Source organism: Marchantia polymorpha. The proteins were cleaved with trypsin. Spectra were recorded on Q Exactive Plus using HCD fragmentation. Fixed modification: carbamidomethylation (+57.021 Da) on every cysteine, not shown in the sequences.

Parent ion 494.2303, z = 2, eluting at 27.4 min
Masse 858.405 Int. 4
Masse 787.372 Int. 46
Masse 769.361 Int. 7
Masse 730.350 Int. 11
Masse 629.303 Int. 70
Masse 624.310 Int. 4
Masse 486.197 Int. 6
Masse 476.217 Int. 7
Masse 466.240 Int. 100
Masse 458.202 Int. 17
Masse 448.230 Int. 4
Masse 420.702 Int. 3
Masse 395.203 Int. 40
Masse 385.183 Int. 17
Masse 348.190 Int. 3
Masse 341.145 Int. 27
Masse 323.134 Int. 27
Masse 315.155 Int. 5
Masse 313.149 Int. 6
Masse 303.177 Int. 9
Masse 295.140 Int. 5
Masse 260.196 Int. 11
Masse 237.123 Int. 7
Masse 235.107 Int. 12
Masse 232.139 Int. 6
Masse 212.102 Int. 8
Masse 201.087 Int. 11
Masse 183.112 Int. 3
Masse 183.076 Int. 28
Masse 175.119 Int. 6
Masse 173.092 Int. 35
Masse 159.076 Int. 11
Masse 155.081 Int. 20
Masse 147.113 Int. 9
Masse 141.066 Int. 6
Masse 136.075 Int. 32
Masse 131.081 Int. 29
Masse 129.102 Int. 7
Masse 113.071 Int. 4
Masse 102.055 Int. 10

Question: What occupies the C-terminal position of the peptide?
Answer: Tyrosine, written Y.

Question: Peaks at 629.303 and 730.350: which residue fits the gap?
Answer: For a gap of 101.047, the match is threonine (T), with residue mass 101.048.

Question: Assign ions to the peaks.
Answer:
- 466.240: y4
- 629.303: y5
- 787.372: y7
- 395.203: y3
- 173.092: a2
- 136.075: immonium Y
- 131.081: GT-CO internal
- 183.076: b2-H2O
- 341.145: b4-H2O
- 385.183: y7-H2O 2+
- 235.107: YA internal
- 730.350: y6
- 201.087: b2
- 159.076: GT internal
- 102.055: a1
- 769.361: y7-H2O
- 141.066: GT-H2O internal
- 315.155: y5 2+
- 448.230: y4-H2O
- 858.405: y8
- 420.702: y8-H2O 2+

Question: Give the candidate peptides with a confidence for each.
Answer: EAGTYAGRY
Certainty: confident, 99%

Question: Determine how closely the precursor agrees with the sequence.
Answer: With a calculated m/z of 494.2302, the error comes to +0.3 ppm.

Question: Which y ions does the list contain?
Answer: y3, y4, y5, y6, y7 and y8.

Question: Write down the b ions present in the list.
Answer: b2.